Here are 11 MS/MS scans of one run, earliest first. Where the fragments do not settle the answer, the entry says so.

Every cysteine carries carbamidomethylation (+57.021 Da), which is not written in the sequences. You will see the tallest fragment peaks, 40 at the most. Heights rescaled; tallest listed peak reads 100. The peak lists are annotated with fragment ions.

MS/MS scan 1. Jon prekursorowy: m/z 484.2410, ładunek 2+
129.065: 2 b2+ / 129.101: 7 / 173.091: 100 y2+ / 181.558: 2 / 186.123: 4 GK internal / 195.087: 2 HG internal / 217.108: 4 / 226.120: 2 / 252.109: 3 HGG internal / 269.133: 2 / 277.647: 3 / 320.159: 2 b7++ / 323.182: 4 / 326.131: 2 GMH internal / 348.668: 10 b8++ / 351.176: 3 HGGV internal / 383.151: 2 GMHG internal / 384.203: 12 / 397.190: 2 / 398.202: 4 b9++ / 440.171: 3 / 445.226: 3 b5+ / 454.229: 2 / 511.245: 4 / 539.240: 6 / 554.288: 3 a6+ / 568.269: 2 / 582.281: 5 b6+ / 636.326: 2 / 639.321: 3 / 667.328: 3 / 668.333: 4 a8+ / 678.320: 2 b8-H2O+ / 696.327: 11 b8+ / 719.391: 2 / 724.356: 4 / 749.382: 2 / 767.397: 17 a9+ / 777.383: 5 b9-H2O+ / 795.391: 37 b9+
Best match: AGKGMHGGVPG
P(correct): 0.95
Alternatives: none found
Formula: C40H66N14O12S
Explained intensity: 76%
Species: Homo sapiens

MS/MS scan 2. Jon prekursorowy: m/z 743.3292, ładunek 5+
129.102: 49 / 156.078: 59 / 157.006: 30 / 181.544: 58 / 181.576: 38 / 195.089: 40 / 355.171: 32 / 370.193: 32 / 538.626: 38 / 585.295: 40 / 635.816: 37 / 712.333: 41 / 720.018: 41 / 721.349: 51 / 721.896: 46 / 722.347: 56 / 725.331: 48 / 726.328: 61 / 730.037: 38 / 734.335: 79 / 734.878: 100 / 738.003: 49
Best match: not identified

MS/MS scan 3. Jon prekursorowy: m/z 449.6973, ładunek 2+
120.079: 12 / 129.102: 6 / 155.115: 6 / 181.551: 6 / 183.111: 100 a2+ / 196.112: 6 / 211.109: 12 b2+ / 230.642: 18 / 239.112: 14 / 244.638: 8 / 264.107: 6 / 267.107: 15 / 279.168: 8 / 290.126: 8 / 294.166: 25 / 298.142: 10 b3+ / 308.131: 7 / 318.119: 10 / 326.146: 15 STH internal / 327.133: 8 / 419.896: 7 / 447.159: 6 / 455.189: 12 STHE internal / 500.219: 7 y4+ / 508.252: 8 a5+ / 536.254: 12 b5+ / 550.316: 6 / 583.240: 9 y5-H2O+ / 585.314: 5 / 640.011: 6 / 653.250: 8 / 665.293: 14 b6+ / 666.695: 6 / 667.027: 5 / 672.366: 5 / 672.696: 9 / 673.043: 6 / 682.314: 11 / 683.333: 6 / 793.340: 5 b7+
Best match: (-17.03)-QVSTHEQS
P(correct): 0.90
Alternatives: none found
Formula: C36H55N11O16
Explained intensity: 45%
Species: Homo sapiens

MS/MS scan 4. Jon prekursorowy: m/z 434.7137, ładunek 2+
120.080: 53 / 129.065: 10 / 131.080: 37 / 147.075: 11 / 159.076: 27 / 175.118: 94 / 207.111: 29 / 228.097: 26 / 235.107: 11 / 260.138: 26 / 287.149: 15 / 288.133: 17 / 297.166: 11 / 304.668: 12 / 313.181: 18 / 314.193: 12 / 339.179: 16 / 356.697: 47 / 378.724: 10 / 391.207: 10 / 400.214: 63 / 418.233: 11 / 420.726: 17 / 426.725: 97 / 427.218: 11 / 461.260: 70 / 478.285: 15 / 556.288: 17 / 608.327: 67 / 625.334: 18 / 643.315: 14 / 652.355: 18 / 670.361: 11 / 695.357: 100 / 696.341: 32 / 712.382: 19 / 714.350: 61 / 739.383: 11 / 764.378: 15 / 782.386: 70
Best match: unassigned

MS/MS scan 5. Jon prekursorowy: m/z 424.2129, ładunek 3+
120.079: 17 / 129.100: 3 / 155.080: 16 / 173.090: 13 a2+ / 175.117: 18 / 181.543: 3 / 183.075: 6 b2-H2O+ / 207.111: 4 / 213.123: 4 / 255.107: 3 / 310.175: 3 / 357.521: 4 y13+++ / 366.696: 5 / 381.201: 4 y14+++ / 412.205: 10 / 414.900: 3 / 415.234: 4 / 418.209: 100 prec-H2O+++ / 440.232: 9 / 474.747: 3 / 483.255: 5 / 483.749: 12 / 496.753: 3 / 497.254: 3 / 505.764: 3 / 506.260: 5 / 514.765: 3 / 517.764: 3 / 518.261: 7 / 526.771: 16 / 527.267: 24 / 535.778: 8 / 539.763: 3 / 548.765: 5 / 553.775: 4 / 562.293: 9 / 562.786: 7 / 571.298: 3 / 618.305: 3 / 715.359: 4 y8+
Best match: EAAAAAATTPAPTAG
P(correct): 0.40
Alternatives: none found

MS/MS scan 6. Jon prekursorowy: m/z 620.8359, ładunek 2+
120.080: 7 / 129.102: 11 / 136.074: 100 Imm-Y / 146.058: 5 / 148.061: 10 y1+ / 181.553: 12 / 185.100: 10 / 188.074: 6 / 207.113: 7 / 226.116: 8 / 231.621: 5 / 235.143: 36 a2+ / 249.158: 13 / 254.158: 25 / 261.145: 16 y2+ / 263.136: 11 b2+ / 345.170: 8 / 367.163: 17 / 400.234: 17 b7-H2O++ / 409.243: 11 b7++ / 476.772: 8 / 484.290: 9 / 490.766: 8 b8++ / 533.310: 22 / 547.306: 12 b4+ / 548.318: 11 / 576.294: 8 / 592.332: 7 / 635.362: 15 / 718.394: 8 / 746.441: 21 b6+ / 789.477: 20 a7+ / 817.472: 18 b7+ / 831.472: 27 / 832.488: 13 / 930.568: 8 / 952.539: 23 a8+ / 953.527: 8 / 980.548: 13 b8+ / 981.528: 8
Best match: YVQRAKAYLE
P(correct): 0.90
Alternatives: none found
Formula: C57H89N15O16
Explained intensity: 52%
Species: Homo sapiens

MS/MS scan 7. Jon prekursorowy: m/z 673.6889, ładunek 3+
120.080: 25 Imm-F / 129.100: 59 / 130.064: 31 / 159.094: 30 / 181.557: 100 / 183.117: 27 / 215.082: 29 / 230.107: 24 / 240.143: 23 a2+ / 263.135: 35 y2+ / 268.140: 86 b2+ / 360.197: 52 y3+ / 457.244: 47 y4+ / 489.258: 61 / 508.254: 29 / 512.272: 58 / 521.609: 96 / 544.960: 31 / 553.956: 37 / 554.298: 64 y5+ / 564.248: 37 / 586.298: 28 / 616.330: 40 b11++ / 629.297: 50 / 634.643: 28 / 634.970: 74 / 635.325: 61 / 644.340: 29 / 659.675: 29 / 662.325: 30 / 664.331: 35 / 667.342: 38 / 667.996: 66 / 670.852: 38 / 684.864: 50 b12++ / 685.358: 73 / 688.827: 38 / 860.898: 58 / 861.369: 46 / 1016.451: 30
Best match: (-17.03)-QRPPKPGGHHRHPPPPPF
P(correct): 0.90
Alternatives: none found
Formula: C94H135N31O20
Explained intensity: 23%
Species: Homo sapiens

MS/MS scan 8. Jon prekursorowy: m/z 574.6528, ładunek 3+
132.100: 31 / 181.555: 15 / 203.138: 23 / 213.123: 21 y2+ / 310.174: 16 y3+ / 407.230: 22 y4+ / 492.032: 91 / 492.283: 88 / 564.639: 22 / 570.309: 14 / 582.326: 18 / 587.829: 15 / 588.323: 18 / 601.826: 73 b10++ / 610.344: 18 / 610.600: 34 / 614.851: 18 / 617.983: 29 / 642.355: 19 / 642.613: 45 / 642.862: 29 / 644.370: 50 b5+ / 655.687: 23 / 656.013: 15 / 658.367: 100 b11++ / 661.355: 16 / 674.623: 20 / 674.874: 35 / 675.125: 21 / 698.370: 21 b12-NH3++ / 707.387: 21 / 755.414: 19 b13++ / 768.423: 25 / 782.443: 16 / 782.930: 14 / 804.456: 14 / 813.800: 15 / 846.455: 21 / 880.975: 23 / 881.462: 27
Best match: FSRRPYLPGQLPPPP
P(correct): 0.90
Alternatives: none found
Formula: C82H124N22O19
Explained intensity: 28%
Species: Homo sapiens

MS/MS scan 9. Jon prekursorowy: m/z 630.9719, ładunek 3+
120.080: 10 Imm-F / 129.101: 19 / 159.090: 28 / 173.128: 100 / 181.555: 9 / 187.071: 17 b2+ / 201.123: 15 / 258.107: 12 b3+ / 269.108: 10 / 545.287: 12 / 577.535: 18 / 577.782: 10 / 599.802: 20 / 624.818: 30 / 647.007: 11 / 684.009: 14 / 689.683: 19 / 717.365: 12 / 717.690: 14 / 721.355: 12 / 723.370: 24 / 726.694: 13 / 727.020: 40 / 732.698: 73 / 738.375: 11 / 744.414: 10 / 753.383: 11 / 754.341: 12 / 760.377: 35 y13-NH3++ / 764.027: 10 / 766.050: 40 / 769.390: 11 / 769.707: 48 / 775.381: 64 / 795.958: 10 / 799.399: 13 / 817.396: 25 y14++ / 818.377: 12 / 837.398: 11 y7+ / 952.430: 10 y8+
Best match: DAAPDEKVLDSGFREIE
P(correct): 0.85
Alternatives: none found
Formula: C81H127N21O31
Explained intensity: 14%
Species: Homo sapiens

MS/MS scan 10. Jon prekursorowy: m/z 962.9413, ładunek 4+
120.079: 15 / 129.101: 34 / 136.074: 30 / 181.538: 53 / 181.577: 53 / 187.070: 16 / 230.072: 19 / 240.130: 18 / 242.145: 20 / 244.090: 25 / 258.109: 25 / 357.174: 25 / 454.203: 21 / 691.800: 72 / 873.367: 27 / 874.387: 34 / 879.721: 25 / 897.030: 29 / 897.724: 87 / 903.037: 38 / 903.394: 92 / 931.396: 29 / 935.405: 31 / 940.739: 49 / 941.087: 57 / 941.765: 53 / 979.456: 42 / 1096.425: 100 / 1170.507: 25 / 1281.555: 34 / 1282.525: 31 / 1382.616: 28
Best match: not identified

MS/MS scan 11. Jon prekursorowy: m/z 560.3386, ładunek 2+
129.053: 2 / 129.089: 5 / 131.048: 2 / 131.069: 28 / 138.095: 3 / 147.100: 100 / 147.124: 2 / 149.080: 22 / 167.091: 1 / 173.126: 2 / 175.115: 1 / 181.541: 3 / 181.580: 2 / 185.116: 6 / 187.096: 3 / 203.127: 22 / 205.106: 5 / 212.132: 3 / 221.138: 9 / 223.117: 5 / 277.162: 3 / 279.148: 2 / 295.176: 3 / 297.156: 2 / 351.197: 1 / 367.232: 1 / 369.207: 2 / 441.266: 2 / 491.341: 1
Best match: unassigned

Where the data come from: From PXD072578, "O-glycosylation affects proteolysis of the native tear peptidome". Taxonomy: Homo sapiens. No protease was added before measurement. The instrument was Orbitrap Eclipse, and the fragmentation method was HCD.